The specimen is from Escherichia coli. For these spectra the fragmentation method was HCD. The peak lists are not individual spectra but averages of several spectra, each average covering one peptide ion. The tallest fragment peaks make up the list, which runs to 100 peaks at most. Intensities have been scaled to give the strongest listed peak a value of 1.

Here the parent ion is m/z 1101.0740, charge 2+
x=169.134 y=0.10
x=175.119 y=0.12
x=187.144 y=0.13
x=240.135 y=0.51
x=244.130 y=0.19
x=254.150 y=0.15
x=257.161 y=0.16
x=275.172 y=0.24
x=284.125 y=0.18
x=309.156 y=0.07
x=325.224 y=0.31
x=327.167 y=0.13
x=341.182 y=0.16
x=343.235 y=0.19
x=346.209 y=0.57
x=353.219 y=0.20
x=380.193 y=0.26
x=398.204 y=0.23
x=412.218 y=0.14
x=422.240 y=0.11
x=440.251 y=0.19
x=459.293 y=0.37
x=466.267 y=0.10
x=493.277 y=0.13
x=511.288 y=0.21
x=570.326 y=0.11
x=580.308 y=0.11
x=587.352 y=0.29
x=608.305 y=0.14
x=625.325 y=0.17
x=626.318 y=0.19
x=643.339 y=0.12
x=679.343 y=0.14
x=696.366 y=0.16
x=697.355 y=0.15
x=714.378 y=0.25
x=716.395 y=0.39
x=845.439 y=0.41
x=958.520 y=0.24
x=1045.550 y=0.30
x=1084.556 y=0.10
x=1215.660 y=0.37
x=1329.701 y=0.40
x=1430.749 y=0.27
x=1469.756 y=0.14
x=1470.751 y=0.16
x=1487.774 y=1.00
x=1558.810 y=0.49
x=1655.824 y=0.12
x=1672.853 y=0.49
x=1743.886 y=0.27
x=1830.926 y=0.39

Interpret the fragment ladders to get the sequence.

The precursor at m/z 1101.0740 with charge 2+ has a neutral mass of 2200.133 Da.

Take water plus a proton (19.018) as the start and read the y series from the C-terminus:
y2 275.172: +256.154 = a gap that may be K + Q (this step gives no order)
y3 346.209: +71.037 = A
y4 459.293: +113.084 = L/I
y5 587.352: +128.059 = Q
y6 716.395: +129.043 = E
y7 845.439: +129.044 = E
y8 958.520: +113.081 = L/I
y9 1045.550: +87.030 = S
y11 1215.660: +170.110 = a gap that may be A + V, or G + L/I (this step gives no order)
y12 1329.701: +114.041 = N
y13 1430.749: +101.048 = T
y14 1487.774: +57.025 = G
y15 1558.810: +71.036 = A
y16 1672.853: +114.043 = N
y17 1743.886: +71.033 = A
y18 1830.926: +87.040 = S
Subtracting the last y ion from MH+: 370.21 = an unread stretch

Beginning at a proton (1.007), read the b ions from the N-terminus:
b 643.339: +642.332 = an unread stretch
b 714.378: +71.039 = A

That gives {370.21}SANAGTN{170.110}SLEEQLA{256.154}; these steps do not settle the rest. L = Leu or Ile.

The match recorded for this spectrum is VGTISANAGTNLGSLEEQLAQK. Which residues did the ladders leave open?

VGTI accounts for the 370.21 gap (calc. 370.222).
LG accounts for the 170.110 gap (calc. 170.106).
QK accounts for the 256.154 gap (calc. 256.154).
The peptide's calculated mass is 2200.134 Da.

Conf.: 99%
Matched peaks:
240.135  b3-H2O
257.161  y2-H2O
275.172  y2
346.209  y3
353.219  b4-H2O
440.251  b5-H2O
459.293  y4
511.288  b6-H2O
570.326  y5-NH3
587.352  y5
625.325  b7-H2O
626.318  b7-NH3
643.339  b7
696.366  b8-H2O
697.355  b8-NH3
714.378  b8
716.395  y6
845.439  y7
958.520  y8
1045.550  y9
1084.556  y10-H2O
1215.660  y11
1329.701  y12
1430.749  y13
1469.756  y14-H2O
1470.751  y14-NH3
1487.774  y14
1558.810  y15
1655.824  y16-NH3
1672.853  y16
1743.886  y17
1830.926  y18